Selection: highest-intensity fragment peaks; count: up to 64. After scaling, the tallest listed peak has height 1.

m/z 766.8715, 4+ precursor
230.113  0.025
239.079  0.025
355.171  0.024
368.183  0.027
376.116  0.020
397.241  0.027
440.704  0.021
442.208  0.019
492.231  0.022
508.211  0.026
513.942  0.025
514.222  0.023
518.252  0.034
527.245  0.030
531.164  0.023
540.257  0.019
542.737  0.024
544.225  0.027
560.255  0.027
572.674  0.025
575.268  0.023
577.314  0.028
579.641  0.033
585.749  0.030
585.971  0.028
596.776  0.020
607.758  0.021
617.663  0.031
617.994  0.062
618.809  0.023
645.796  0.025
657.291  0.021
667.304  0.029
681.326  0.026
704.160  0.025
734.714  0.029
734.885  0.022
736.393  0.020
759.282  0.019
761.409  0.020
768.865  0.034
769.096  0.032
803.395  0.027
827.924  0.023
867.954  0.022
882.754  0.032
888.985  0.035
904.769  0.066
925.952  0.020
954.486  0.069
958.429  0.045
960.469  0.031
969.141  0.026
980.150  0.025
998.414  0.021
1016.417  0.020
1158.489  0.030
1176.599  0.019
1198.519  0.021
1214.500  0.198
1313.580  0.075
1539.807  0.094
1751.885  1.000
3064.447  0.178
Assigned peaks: y13^2+ (734.885), y14 (1539.807), y14^3+ (513.942), y15^2+ (827.924), y16 (1751.885), y17^3+ (617.663), y18^2+ (954.486), y14-18^2+ (761.409), b8-17^2+ (442.208), b9-17 (998.414), internal TAG (230.113), y17^3+ 13C (617.994)
Ranked matches:
1. WAVSGDRQDAAGVPDAPSHFQHTAGLVFK (tentative)

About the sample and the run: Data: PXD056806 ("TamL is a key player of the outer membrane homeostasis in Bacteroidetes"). The sample derives from Flavobacterium johnsoniae. Sample conditions: medium: CYE medium. The peptides result from digestion with trypsin. The spectra were recorded on timsTOF Pro.